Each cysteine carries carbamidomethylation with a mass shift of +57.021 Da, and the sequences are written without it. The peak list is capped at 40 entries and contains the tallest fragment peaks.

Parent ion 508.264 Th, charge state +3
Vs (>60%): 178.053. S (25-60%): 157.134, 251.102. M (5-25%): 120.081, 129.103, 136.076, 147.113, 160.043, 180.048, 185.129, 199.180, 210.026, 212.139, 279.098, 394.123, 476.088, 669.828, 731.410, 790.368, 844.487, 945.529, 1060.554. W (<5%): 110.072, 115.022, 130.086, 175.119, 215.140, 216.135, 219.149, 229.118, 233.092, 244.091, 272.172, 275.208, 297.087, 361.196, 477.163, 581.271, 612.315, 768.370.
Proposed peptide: ALDYDTLNENVKK
Match probability: 99%
Could also be: -
Modifications: none
Share of listed intensity explained: 37%
Taxon: Arabidopsis thaliana
Order taken from the database: A1-L2, N8-V11
Interpreted peaks:
y(1)-H2O+: 129.103
y(1)-NH3+: 130.086
immonium Y: 136.076
y(1)+: 147.113
a(2)+: 157.134
b(2)+: 185.129
y(2)+: 275.208
internal DYD: 394.123
y(10)++: 612.315
y(11)++: 669.828
y(6)+: 731.410
y(7)+: 844.487
y(8)+: 945.529
y(9)+: 1060.554

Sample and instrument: Species: Arabidopsis thaliana. enzyme=trypsin.